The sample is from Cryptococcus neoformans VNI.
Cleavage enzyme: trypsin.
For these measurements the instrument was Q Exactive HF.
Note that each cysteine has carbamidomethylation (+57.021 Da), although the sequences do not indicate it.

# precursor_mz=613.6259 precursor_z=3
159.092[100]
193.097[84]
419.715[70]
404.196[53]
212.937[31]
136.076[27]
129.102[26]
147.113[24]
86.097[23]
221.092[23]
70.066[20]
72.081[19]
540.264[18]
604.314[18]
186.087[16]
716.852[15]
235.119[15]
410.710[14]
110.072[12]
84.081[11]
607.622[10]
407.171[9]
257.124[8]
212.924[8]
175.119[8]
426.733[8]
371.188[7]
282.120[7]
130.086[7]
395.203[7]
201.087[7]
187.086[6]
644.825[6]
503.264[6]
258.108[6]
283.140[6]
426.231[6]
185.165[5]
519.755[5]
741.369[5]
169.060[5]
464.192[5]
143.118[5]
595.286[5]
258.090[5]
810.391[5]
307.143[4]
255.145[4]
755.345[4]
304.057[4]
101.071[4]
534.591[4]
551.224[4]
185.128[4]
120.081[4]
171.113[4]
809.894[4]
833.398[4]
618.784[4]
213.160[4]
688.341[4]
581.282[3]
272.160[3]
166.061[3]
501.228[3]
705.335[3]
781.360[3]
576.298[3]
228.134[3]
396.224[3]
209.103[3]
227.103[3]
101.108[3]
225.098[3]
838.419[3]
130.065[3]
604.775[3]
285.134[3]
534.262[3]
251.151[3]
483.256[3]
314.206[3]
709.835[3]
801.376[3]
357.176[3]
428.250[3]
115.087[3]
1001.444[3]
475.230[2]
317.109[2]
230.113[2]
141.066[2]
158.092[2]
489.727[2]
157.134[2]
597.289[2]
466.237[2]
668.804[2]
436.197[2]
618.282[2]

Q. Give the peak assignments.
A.
147.113  y1 +K
307.143  y2 +C
404.196  y3 +P
503.264  y4 +V
604.314  y5 +T
741.369  y6 +H
371.188  y6^2
838.419  y7 +P
419.715  y7^2
519.755  y9^2 +AE
576.298  y10^2 +I
644.825  y11^2 +H
688.341  y12^2 +S
716.852  y13^2 +G
809.894  y14^2 +W
540.264  y14^3
221.092  b2 +GY
407.171  b3 +W
464.192  b4 +G
551.224  b5 +S
1001.444  b9
501.228  b9^2
618.282  b11^2 +PH
668.804  b12^2 +T
129.102  y1-H2O
130.086  y1-NH3
410.710  y7-H2O^2
475.230  y8-H2O^2
193.097  a2
436.197  a4
607.622  parent-H2O^3
157.134  int IA-CO
185.128  int IA
201.087  int AE
225.098  int SH
227.103  int EP
235.119  int PH
251.151  int HI
258.090  int PC
282.120  int GSH
395.203  int GSHI
70.066  imm P
72.081  imm V
84.081  imm K-NH3
86.097  imm L/I
101.108  imm K
110.072  imm H
136.076  imm Y
159.092  imm W
810.391  y14^2 13C

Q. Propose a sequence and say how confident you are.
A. GYWGSHIAEPHTVPCK [99%]